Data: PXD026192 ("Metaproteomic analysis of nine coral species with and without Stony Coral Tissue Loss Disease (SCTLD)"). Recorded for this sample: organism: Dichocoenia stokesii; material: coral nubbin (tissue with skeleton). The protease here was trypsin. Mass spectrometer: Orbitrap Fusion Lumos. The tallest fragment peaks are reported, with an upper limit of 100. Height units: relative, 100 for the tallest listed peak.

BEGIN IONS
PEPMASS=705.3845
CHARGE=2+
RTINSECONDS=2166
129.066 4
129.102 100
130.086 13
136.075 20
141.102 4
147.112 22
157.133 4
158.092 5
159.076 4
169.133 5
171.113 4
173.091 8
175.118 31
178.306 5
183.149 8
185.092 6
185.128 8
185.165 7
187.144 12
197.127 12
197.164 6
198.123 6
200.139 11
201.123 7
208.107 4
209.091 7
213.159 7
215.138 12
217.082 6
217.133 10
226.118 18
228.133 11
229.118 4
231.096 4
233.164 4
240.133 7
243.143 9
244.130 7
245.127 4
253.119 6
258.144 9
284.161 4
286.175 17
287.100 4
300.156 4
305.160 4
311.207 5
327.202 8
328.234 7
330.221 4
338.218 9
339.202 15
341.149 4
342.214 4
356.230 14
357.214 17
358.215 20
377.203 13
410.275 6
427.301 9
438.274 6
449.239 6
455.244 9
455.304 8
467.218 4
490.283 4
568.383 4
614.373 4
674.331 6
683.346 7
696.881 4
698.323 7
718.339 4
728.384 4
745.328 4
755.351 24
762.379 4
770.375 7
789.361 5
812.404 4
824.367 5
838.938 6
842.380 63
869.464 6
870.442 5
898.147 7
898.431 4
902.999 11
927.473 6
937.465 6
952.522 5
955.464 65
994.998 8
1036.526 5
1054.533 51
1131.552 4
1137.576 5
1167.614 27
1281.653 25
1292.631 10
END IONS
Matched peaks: 175.118 y1 +R | 698.323 y6 | 755.351 y7 +G | 842.380 y8 +S | 955.464 y9 +L | 1054.533 y10 +V | 1167.614 y11 +I | 1281.653 y12 +N | 243.143 b2 +KN | 356.230 b3 +I | 455.304 b4 +V | 568.383 b5 +L | 158.092 y1-NH3 | 305.160 y2-NH3 | 341.149 y6-NH3^2+ | 824.367 y8-H2O | 937.465 y9-H2O | 1036.526 y10-H2O | 226.118 b2-NH3 | 338.218 b3-H2O | 339.202 b3-NH3 | 438.274 b4-NH3 | 328.234 a3 | 427.301 a4 | 696.881 p-NH3^2+ | 240.133 internal LSG-H2O | 258.144 internal LSG | 327.202 internal NIV | 357.214 internal VLSG
Sequence: KNIVLSGGSTMFR - very strong
Modified residues: none; Chemical formula: C61H104N18O18S; Calculated mass: 1408.7497 Da; Precursor mass error: +3.4 ppm; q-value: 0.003; Measured neutral mass: 1408.754 Da; Specificity: one end was not made by the enzyme